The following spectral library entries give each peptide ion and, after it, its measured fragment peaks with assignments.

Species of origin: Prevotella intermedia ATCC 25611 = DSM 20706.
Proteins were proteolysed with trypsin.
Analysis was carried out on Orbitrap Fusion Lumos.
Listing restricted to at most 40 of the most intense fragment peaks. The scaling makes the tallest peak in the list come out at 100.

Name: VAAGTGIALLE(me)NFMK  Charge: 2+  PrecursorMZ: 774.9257
103.598 10
108.551 11
109.127 10
112.370 12
114.196 12
125.819 12
129.871 12
137.711 12
143.117 34 a2
150.909 12
158.622 13
161.468 13
163.243 16
171.112 70 b2
174.544 15
178.247 78
187.422 14
198.139 15
230.207 14
238.262 17
242.149 23 b3
283.140 16
301.151 25 internal-AAGT
392.247 19
425.220 20 y3
471.255 18
539.265 29 y4
634.957 20
682.320 21 y5
761.683 21
795.405 58 y6
908.491 71 y7
942.631 17
979.527 100 y8
1092.605 35 y9
1149.631 45 y10
1250.672 25 y11
1307.704 25 y12
1358.202 18
1378.727 28 y13
Est. probability: 0.90

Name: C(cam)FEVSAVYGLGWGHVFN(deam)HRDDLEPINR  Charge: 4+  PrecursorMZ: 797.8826
133.043 11 a1
136.075 9 imm. Y
217.097 9
258.145 13 internal-VSA
263.085 13
280.111 91 a2
308.106 45 b2
369.177 8
437.149 70 b3
499.299 19 y4
536.217 8 b4
632.823 100 y10^2+
688.334 8 y17^3+
741.425 19 y6
745.036 17 y19^3+
763.872 13 y12^2+
813.407 11 y13^2+
832.414 13 y21^3+
856.092 10 y22^3+
856.435 19
881.937 12 y14^2+
885.103 31 y23^3+
910.446 35 y15^2+
918.125 11 y24^3+
955.137 8
961.139 10 y25^3+
969.459 7
1003.486 24 y16^2+
1031.503 9
1031.996 62 y17^2+
1088.537 13 y18^2+
1108.540 10 y19-NH3^2+
1116.557 9
1117.050 52 y19^2+
1132.520 11
1190.072 11 y20-NH3^2+
1198.086 9
1198.580 51 y20^2+
1248.615 13
1264.637 15 y10
Est. probability: 0.99